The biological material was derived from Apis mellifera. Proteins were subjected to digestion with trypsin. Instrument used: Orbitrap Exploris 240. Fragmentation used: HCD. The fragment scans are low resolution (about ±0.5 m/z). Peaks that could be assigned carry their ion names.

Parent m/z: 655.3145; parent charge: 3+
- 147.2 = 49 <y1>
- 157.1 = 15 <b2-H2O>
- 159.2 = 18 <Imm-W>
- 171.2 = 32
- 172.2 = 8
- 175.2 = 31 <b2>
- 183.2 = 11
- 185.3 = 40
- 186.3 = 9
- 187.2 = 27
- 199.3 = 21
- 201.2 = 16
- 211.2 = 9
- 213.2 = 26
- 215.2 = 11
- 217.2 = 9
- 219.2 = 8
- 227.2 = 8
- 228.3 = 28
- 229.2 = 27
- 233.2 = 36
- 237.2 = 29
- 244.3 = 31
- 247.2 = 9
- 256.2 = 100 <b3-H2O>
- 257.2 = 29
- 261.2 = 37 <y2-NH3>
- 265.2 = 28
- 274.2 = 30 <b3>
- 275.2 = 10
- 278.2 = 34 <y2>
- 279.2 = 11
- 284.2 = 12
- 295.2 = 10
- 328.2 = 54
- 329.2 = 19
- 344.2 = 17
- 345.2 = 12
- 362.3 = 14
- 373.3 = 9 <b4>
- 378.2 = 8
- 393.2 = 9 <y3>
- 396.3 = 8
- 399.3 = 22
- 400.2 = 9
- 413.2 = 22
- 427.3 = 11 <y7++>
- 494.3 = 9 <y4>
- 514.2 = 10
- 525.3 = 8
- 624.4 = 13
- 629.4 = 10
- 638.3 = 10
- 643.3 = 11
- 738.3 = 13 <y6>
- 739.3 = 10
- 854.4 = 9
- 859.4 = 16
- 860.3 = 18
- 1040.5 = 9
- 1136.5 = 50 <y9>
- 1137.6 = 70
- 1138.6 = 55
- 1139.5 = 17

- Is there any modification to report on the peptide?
  No, there is none to report.

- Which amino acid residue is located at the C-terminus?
  Lysine [K].

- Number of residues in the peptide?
  17 residues.

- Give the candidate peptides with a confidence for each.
  1. SSVVLDVKPWDDETDMK [very high]